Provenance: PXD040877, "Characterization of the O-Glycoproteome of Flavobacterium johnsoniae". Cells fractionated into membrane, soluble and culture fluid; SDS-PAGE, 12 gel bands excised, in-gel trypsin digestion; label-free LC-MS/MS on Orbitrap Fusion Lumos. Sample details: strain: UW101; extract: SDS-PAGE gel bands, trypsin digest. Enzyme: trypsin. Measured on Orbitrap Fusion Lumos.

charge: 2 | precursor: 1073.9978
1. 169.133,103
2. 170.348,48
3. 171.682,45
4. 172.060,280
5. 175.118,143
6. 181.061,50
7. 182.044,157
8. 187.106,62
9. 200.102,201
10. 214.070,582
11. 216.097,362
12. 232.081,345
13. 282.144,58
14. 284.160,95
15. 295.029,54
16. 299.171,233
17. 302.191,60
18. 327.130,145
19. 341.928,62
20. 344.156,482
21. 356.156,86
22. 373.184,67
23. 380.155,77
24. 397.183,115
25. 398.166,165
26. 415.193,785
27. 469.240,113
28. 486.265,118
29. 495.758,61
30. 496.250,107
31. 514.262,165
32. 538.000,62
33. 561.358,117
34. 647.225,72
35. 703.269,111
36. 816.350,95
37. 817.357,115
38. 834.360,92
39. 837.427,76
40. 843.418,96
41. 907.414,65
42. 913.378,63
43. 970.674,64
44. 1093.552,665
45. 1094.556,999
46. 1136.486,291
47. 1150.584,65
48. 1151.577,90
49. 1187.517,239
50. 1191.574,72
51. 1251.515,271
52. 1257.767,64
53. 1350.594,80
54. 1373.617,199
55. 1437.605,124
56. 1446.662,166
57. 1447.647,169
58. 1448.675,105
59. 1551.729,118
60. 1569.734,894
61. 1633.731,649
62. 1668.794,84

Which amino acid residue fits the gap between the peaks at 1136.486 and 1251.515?
They sit 115.029 apart, and that matches asparagine (N) with deamidation (residue mass 115.027).

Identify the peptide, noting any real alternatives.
{"SQQAVPVSVN[+0.9840]GGDEIVEM[+15.9949]DR": 0.99}

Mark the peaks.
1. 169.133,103 [unknown]
2. 170.348,48 [unknown]
3. 171.682,45 [unknown]
4. 172.060,280 [unknown]
5. 175.118,143 [y1]
6. 181.061,50 [unknown]
7. 182.044,157 [unknown]
8. 187.106,62 [unknown]
9. 200.102,201 [unknown]
10. 214.070,582 [unknown]
11. 216.097,362 [b2]
12. 232.081,345 [unknown]
13. 282.144,58 [unknown]
14. 284.160,95 [int PVS]
15. 295.029,54 [unknown]
16. 299.171,233 [int QAV]
17. 302.191,60 [unknown]
18. 327.130,145 [b3-NH3]
19. 341.928,62 [unknown]
20. 344.156,482 [b3]
21. 356.156,86 [unknown]
22. 373.184,67 [y3-CH4SO]
23. 380.155,77 [unknown]
24. 397.183,115 [b4-H2O]
25. 398.166,165 [b4-NH3]
26. 415.193,785 [b4]
27. 469.240,113 [unknown]
28. 486.265,118 [a5]
29. 495.758,61 [unknown]
30. 496.250,107 [b5-H2O]
31. 514.262,165 [b5]
32. 538.000,62 [unknown]
33. 561.358,117 [unknown]
34. 647.225,72 [unknown]
35. 703.269,111 [unknown]
36. 816.350,95 [unknown]
37. 817.357,115 [unknown]
38. 834.360,92 [unknown]
39. 837.427,76 [unknown]
40. 843.418,96 [y7-CH4SO]
41. 907.414,65 [y7]
42. 913.378,63 [unknown]
43. 970.674,64 [unknown]
44. 1093.552,665 [unknown]
45. 1094.556,999 [unknown]
46. 1136.486,291 [y10]
47. 1150.584,65 [unknown]
48. 1151.577,90 [unknown]
49. 1187.517,239 [y11-CH4SO]
50. 1191.574,72 [unknown]
51. 1251.515,271 [y11]
52. 1257.767,64 [unknown]
53. 1350.594,80 [y12]
54. 1373.617,199 [y13-CH4SO]
55. 1437.605,124 [y13]
56. 1446.662,166 [unknown]
57. 1447.647,169 [unknown]
58. 1448.675,105 [unknown]
59. 1551.729,118 [unknown]
60. 1569.734,894 [y15-CH4SO]
61. 1633.731,649 [y15]
62. 1668.794,84 [y16-CH4SO]